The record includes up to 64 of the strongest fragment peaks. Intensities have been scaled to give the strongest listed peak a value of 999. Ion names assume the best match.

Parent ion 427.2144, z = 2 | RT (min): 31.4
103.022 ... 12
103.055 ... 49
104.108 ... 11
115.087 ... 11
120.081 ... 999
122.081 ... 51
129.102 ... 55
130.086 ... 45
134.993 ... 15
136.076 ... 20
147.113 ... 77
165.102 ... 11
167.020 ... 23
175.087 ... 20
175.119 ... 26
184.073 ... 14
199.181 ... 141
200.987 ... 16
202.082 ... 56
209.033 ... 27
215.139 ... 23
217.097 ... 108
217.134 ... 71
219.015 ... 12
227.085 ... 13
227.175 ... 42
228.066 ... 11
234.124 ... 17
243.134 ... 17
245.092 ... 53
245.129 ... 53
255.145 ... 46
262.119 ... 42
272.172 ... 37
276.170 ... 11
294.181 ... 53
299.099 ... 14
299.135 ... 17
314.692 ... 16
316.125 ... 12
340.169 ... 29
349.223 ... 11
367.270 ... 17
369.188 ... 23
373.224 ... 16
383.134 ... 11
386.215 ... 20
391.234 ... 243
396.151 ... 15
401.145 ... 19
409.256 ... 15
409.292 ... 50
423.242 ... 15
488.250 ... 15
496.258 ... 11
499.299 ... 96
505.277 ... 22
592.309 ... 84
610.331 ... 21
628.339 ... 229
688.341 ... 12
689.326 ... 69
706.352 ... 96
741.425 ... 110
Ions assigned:
y1: 147.113
y2: 294.181
y3: 391.234
y4: 505.277
y5: 592.309
y6: 706.352
b2: 262.119
y1-H2O: 129.102
y1-NH3: 130.086
y2-H2O: 276.170
y3-H2O: 373.224
y4-NH3: 488.250
y6-H2O: 688.341
y6-NH3: 689.326
b2-NH3: 245.092
a2: 234.124
internal NS-H2O: 184.073
internal NS: 202.082
internal PF-CO: 217.134
internal PF: 245.129
internal SNP: 299.135
internal NSN: 316.125
imm(F): 120.081
Best hit: FNSNPFK - 99%
Elemental formula: C40H56N10O11 | Calculated monoisotopic mass: 852.4130 Da | Precursor mass error: +1.5 ppm | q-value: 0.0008 | Protein's organism: Macrostomum lignano | Observed mass: 852.414 Da | Residues the ladder does not order: none

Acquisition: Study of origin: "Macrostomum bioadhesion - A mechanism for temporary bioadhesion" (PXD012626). The specimen is from Macrostomum lignano. Recorded for this sample: strain: DV1. Proteins were cut into peptides with trypsin. Acquisition details: instrument Q Exactive, fragmentation HCD.